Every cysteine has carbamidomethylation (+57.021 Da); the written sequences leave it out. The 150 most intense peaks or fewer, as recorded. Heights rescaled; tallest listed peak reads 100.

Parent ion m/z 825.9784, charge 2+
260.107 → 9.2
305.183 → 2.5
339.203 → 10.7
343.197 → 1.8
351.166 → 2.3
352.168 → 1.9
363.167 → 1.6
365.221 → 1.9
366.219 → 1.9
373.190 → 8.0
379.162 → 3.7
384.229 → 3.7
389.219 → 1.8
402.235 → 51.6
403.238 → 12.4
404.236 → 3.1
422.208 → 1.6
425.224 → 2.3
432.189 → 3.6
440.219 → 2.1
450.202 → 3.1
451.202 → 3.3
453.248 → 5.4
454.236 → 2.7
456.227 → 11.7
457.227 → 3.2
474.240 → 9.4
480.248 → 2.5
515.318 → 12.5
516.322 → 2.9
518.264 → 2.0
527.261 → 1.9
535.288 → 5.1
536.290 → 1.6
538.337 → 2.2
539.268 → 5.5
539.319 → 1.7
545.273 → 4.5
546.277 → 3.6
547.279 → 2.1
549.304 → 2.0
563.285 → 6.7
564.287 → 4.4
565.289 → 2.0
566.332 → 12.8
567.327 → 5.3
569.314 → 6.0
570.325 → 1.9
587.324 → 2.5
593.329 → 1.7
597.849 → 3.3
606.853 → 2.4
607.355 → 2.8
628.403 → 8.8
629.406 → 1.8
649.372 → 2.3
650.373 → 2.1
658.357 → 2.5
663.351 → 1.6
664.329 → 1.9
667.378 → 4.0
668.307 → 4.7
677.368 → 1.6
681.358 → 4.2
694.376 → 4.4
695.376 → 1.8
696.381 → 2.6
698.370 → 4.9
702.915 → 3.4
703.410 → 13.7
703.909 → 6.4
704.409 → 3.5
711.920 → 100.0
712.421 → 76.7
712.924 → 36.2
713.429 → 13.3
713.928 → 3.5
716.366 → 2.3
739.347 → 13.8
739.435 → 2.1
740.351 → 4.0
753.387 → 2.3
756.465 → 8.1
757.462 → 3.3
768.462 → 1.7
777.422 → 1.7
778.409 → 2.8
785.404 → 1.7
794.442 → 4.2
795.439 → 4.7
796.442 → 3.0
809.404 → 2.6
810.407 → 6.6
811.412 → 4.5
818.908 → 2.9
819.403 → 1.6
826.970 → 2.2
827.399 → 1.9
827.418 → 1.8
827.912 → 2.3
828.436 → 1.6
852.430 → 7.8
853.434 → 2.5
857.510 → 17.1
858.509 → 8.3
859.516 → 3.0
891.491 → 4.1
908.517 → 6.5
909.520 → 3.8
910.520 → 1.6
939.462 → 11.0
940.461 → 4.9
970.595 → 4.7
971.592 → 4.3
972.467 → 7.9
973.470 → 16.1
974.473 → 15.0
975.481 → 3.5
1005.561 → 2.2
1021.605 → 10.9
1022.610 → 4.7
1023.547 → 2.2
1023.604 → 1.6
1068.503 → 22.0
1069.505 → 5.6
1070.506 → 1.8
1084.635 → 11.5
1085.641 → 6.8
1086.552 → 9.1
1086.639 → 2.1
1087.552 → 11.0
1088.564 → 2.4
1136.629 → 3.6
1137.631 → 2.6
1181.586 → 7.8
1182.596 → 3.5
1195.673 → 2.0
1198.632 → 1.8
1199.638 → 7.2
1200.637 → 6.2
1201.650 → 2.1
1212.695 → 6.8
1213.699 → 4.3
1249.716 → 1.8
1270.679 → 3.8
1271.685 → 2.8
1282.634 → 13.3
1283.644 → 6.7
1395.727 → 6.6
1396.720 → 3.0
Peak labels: -
Peptide candidates: no reliable match
Precursor neutral mass: 1649.942 Da

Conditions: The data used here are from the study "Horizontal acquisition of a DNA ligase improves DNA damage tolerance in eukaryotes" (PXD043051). Sampled organism(s): Adineta vaga. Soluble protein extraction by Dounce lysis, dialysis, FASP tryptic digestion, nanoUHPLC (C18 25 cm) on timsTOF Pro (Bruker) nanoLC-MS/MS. Sample details: material: whole animal soluble protein extract. Peptides were produced with trypsin as the protease. Instrument used: timsTOF Pro.